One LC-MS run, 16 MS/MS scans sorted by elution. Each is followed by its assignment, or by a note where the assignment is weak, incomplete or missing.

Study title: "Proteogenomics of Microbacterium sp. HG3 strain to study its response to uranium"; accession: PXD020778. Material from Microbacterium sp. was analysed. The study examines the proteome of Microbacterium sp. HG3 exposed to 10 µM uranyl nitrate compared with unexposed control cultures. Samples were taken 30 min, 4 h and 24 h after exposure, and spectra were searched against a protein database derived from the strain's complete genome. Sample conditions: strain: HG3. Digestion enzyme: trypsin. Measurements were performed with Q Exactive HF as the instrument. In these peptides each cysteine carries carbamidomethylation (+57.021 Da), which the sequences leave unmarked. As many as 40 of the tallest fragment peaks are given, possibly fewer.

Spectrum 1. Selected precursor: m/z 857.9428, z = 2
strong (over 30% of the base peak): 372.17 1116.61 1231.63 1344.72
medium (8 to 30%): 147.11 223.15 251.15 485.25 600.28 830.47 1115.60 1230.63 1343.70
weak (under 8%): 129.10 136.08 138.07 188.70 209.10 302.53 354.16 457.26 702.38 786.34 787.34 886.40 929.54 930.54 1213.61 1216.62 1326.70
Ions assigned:
147.11,y1
830.47,y7
929.54,y8
1115.60,y10
1230.63,y11
1343.70,y12
372.17,b3
485.25,b4
600.28,b5
786.34,b7
129.10,y1-H2O
1213.61,y11-NH3
1326.70,y12-NH3
354.16,b3-H2O
457.26,a4
209.10,internal-AH
223.15,internal-HI-CO
251.15,internal-HI
136.08,imm. Y
Proposed peptide: YAHIDGEVPRTESLK
Certainty: strong, 90%
Monoisotopic mass: 1713.8686 Da; Mass error: +1.4 ppm; Measured neutral mass: 1713.871 Da

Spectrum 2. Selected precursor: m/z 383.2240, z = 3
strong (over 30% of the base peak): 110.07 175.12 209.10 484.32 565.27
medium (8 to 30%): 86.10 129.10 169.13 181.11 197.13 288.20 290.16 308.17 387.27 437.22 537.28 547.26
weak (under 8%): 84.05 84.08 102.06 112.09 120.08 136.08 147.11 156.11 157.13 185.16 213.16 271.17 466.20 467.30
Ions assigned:
175.12,y1
288.20,y2
387.27,y3
484.32,y4
209.10,b2
308.17,b3
437.22,b4
565.27,b6
271.17,y2-NH3
467.30,y4-NH3
290.16,b3-H2O
547.26,b6-H2O
181.11,a2
537.28,a6
169.13,internal-VP-CO
185.16,internal-VL-CO
197.13,internal-VP
213.16,internal-VL
84.05,imm. E-H2O
86.10,imm. L/I
102.06,imm. E
110.07,imm. H
112.09,imm. R-NH3
Proposed peptide: HAVEAGVPVLR
Certainty: very strong, 99%
Monoisotopic mass: 1146.6509 Da; Mass error: -0.7 ppm; Measured neutral mass: 1146.650 Da

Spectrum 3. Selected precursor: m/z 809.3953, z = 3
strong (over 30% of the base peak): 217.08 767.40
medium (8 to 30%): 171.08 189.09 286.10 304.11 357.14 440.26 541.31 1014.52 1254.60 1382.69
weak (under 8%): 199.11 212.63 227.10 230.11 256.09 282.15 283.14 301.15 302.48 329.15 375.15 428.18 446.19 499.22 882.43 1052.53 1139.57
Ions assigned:
440.26,y4
541.31,y5
767.40,y7
882.43,y8
1052.53,y10
1139.57,y11
1254.60,y12
1382.69,y13
217.08,b2
304.11,b3
375.15,b4
446.19,b5
286.10,b3-H2O
357.14,b4-H2O
428.18,b5-H2O
499.22,b6-H2O
189.09,a2
199.11,internal-PT
227.10,internal-EP
230.11,internal-SAA
301.15,internal-SAAA
Proposed peptide: TDSAAAEPTTVKDSGIDPETPPRA
Certainty: very strong, 99%
Monoisotopic mass: 2425.1609 Da; Mass error: +1.3 ppm; Measured neutral mass: 2425.164 Da

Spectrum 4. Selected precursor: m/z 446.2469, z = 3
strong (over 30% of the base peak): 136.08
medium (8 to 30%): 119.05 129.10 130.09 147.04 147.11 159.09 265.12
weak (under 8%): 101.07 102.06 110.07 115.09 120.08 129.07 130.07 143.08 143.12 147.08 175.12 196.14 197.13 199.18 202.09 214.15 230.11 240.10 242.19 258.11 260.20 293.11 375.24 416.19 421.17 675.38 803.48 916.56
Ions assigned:
147.11,y1
260.20,y2
675.38,y5
803.48,y6
916.56,y7
293.11,b2
421.17,b3
129.10,y1-H2O
130.09,y1-NH3
242.19,y2-H2O
265.12,a2
230.11,internal-TQ
240.10,internal-EQ-H2O
258.11,internal-EQ
416.19,internal-TQW
101.07,imm. Q
102.06,imm. E
136.08,imm. Y
159.09,imm. W
Proposed peptide: YEQIKTQWLK
Certainty: very strong, 99%
Monoisotopic mass: 1335.7187 Da; Mass error: +0.1 ppm; Measured neutral mass: 1335.719 Da

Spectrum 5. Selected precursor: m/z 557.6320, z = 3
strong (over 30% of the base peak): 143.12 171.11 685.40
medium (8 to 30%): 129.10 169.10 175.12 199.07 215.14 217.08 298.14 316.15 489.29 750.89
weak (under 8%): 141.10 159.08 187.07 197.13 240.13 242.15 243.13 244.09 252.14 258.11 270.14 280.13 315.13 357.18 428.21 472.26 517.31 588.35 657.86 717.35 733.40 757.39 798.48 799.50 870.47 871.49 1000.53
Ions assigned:
175.12,y1
489.29,y4
657.86,y13++
750.89,y15++
171.11,b2
242.15,b3
357.18,b4
428.21,b5
472.26,y4-NH3
757.39,y7-NH3
870.47,y8-NH3
143.12,a2
159.08,internal-GT
187.07,internal-AD
244.09,internal-DAG
258.11,internal-ADA
315.13,internal-ADAG
Proposed peptide: AVADAGADIIAVDGTRR
Certainty: strong, 90%
Monoisotopic mass: 1669.8747 Da; Mass error: -0.3 ppm; Measured neutral mass: 1669.874 Da
Probably mixed in: ESVLPAAVTAR, charge 2, m/z 557.32; its peaks: b2 217.08, b3 316.15, y5 517.31, y6 588.35, y7 685.40, y8 798.48

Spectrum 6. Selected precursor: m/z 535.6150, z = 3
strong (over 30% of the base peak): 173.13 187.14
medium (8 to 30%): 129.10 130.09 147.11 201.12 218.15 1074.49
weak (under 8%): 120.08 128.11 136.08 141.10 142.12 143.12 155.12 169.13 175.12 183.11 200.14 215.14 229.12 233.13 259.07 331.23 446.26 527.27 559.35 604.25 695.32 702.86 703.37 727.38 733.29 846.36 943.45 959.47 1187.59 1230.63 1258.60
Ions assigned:
147.11,y1
218.15,y2
331.23,y3
446.26,y4
559.35,y5
702.86,y13++
201.12,b2
129.10,y1-H2O
130.09,y1-NH3
200.14,y2-H2O
183.11,b2-H2O
173.13,a2
229.12,internal-LD
Proposed peptide: TVMSGRGDELLDLAK
Certainty: strong, 90%
Monoisotopic mass: 1603.8240 Da; Mass error: -0.5 ppm; Measured neutral mass: 1603.823 Da

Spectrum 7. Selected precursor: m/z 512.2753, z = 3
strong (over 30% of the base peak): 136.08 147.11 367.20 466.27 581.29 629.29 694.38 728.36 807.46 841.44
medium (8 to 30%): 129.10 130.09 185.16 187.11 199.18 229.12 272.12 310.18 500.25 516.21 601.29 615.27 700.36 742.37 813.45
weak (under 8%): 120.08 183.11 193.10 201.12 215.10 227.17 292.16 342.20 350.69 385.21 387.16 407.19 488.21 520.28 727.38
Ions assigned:
147.11,y1
310.18,y2
367.20,y3
466.27,y4
581.29,y5
694.38,y6
807.46,y7
229.12,b2
500.25,b4
629.29,b5
728.36,b6
841.44,b7
129.10,y1-H2O
130.09,y1-NH3
292.16,y2-H2O
201.12,a2
601.29,a5
700.36,a6
813.45,a7
187.11,internal-DV-CO
199.18,internal-LL-CO
215.10,internal-DV
227.17,internal-LL
272.12,internal-DVG
342.20,internal-EVL
385.21,internal-LDVG
387.16,internal-DRD
516.21,internal-DRDE
136.08,imm. Y
Proposed peptide: IDRDEVLLDVGYK
Certainty: very strong, 99%
Monoisotopic mass: 1533.8039 Da; Mass error: +0.1 ppm; Measured neutral mass: 1533.804 Da

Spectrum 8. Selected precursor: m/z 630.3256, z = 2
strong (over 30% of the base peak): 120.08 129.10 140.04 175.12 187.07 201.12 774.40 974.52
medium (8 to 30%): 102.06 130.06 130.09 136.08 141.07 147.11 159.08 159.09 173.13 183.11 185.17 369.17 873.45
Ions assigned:
175.12,y1
774.40,y6
873.45,y7
974.52,y8
187.07,b2
369.17,b4-H2O
159.08,a2
173.13,internal-VT-CO
183.11,internal-VT-H2O
201.12,internal-VT
102.06,imm. E
Proposed peptide: GEVTVEELVER
Certainty: very strong, 99%
Monoisotopic mass: 1258.6405 Da; Mass error: -3.1 ppm; Measured neutral mass: 1258.637 Da

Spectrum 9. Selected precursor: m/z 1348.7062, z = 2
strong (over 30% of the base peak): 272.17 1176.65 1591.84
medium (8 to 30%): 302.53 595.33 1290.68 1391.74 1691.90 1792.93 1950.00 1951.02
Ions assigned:
272.17,y2
595.33,y5
1176.65,y12
1290.68,y13
1391.74,y14
1591.84,y16
Proposed peptide: LTAADFQGTTVSLTNPGGIGTVHSVPR
Certainty: weak, 60%
Could also be: another sequence or form [weak, 40%]
Measured neutral mass: 2695.398 Da

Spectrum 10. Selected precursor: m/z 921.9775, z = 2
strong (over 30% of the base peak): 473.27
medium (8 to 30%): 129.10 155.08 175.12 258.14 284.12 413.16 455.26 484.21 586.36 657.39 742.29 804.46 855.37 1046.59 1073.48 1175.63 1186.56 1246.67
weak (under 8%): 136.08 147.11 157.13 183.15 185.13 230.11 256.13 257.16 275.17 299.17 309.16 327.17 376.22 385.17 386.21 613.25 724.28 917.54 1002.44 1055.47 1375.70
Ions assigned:
147.11,y1
275.17,y2
376.22,y3
473.27,y4
586.36,y5
657.39,y6
804.46,y7
917.54,y8
1046.59,y9
1175.63,y10
1246.67,y11
1375.70,y12
185.13,b2
1186.56,b11
129.10,y1-H2O
257.16,y2-H2O
258.14,y2-NH3
455.26,y4-H2O
157.13,a2
155.08,internal-PG
230.11,internal-TQ
284.12,internal-PGE
309.16,internal-PTQ-H2O
327.17,internal-PTQ
413.16,internal-PGEE
484.21,internal-PGEEA
613.25,internal-PGEEAE
Proposed peptide: LAPGEEAEELFAIPTQK
Certainty: very strong, 99%
Monoisotopic mass: 1841.9411 Da; Mass error: -0.4 ppm; Measured neutral mass: 1841.940 Da

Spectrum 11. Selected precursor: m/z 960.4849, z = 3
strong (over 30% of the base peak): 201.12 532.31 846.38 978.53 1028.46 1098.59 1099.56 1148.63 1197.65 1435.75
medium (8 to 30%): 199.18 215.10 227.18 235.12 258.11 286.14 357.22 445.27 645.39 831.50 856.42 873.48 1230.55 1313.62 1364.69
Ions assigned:
445.27,y4
532.31,y5
645.39,y6
831.50,y8
978.53,y9
1148.63,y11
1435.75,y14
215.10,b2
286.14,b3
856.42,b8
1028.46,b10
1230.55,b12
357.22,y3-NH3
201.12,internal-IS
258.11,internal-AEG
Proposed peptide: DVAEGREVGDTTTLADTAVM[+15.9949]SVISAQVK
Certainty: strong, 90%
Monoisotopic mass: 2878.4230 Da; Mass error: +3.4 ppm; Measured neutral mass: 2878.433 Da

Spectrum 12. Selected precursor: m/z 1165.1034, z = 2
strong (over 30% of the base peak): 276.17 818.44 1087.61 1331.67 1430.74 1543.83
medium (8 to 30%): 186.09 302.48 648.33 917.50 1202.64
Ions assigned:
276.17,y2
648.33,y6
818.44,y8
917.50,y9
1087.61,y11
1202.64,y12
1331.67,y13
1430.74,y14
1543.83,y15
186.09,b2
Proposed peptide: ANASLDDVLVEDGIVGISGIDTR
Certainty: strong, 90%
Monoisotopic mass: 2328.1809 Da; Mass error: +4.9 ppm; Measured neutral mass: 2328.192 Da

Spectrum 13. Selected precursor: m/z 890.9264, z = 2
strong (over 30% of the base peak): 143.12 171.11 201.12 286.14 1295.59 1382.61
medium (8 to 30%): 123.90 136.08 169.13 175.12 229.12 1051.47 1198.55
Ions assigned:
175.12,y1
1051.47,y9
1198.55,y10
1295.59,y11
1382.61,y12
171.11,b2
286.14,b3
143.12,a2
201.12,internal-IS
229.12,internal-DI
Proposed peptide: AVDISPFGEFGGWGWR
Certainty: strong, 90%
Monoisotopic mass: 1779.8369 Da; Mass error: +0.8 ppm; Measured neutral mass: 1779.838 Da

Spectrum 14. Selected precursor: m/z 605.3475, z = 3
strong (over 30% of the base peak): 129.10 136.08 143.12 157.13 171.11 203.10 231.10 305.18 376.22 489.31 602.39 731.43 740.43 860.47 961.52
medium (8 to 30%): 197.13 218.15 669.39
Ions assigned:
218.15,y2
305.18,y3
376.22,y4
489.31,y5
602.39,y6
731.43,y7
860.47,y8
961.52,y9
171.11,b2
669.39,b7
740.43,b8
129.10,y1-H2O
143.12,a2
203.10,internal-TE-CO
231.10,internal-TE
Proposed peptide: GIEKAVAAITEELLASAK
Certainty: very strong, 99%
Monoisotopic mass: 1813.0197 Da; Mass error: +0.5 ppm; Measured neutral mass: 1813.021 Da

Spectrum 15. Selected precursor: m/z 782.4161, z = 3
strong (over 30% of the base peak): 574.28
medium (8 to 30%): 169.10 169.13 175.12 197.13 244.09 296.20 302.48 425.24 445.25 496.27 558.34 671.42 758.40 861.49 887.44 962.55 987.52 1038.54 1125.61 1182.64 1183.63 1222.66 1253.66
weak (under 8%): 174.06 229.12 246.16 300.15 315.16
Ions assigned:
175.12,y1
574.28,y5
758.40,y7
887.44,y8
1182.64,y11
1253.66,y12
244.09,b3
169.10,internal-AP
169.13,internal-PV-CO
197.13,internal-PV
229.12,internal-VE
300.15,internal-VEA
425.24,internal-PVVE
Proposed peptide: GADVGVYALFVAPVVEALPAACR
Certainty: strong, 90%
Monoisotopic mass: 2344.2249 Da; Mass error: +0.7 ppm; Measured neutral mass: 2344.226 Da

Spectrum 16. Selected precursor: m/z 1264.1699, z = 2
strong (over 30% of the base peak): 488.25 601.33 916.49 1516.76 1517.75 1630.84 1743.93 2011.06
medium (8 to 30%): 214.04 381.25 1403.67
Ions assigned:
488.25,y4
601.33,y5
1403.67,y13
1516.76,y14
381.25,internal-PAVL
Proposed peptide: AFLADPAVLILDEATASLDIPSER
Certainty: weak, 60%
Could also be: another sequence or form [weak, 40%]
Measured neutral mass: 2526.325 Da